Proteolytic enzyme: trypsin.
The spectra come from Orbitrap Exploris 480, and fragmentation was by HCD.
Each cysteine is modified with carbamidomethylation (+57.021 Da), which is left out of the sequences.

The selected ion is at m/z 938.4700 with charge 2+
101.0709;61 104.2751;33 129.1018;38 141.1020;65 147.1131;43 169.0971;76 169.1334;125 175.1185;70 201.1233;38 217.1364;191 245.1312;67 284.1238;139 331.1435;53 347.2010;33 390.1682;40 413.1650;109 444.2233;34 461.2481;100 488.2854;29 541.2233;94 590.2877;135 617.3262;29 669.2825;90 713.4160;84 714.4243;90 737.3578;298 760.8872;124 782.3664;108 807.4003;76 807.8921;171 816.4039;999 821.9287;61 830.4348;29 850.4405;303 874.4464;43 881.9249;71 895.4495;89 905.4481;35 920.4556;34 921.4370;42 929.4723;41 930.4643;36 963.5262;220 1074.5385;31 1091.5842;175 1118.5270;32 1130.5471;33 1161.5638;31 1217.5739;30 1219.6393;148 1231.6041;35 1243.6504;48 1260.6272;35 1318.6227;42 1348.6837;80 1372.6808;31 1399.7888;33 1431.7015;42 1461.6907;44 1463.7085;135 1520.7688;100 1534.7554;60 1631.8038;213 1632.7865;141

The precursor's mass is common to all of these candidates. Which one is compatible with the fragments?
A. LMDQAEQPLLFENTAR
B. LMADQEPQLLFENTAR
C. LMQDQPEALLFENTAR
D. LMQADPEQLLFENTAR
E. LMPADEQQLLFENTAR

Choose E, LMPADEQQLLFENTAR. The b and y ion matches total 11 for A, 12 for B, 11 for C, 13 for D and 16 for E.

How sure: 99%
Peak identities: 101.0709 = Imm-Q; 141.1020 = int PA-CO; 169.0971 = int PA; 175.1185 = y1; 217.1364 = a2; 245.1312 = b2; 284.1238 = int PAD; 347.2010 = y3; 413.1650 = int PADE; 444.2233 = y4-NH3; 461.2481 = y4; 541.2233 = int PADEQ; 590.2877 = y5; 669.2825 = int PADEQQ; 737.3578 = y6; 807.4003 = y14-H2O++; 807.8921 = y14-NH3++; 816.4039 = y14++; 850.4405 = y7; 881.9249 = y15++; 963.5262 = y8; 1091.5842 = y9; 1219.6393 = y10; 1348.6837 = y11; 1463.7085 = y12; 1534.7554 = y13; 1631.8038 = y14